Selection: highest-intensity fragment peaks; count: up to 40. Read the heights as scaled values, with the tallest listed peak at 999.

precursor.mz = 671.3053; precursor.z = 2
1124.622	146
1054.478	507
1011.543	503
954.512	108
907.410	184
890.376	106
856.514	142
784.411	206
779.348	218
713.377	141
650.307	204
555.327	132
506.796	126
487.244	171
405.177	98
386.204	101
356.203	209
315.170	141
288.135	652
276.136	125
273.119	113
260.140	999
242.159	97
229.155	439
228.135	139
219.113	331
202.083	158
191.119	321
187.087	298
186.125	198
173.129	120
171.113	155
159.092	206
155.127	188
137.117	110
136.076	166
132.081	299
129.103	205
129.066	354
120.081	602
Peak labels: 155.127 is y1; 242.159 is y2; 356.203 is y3; 487.244 is y4; 650.307 is y5; 779.348 is y6; 907.410 is y7; 1054.478 is y8; 288.135 is b2; 137.117 is y1-H2O; 890.376 is y7-NH3; 260.140 is a2; 202.083 is NS internal; 276.136 is FQ internal; 405.177 is FQE internal; 120.081 is imm(F); 136.076 is imm(Y); 159.092 is imm(W)
Ranked matches:
- TWFQEYMNSK[+8.0142] (confidence 99%)
Mods: a heavy SILAC label on K10 | Formula: C55[13C]6H84N12[15N]2O18S | Monoisotopic mass: 1340.5951 Da | Precursor mass error: +0.7 ppm | Intensity explained: 51% | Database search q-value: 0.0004 | Protein: Nuclear pore complex protein Nup93 (NUP93, Q8N1F7) | Organism: Homo sapiens

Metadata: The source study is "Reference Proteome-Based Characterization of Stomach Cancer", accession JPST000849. Species of origin: Homo sapiens. Experimental condition: strain: SNU-16; material: cells; health: stomach cancer; fraction: fraction 6. Proteins were digested with trypsin. Spectra from Q Exactive, fragmentation method HCD.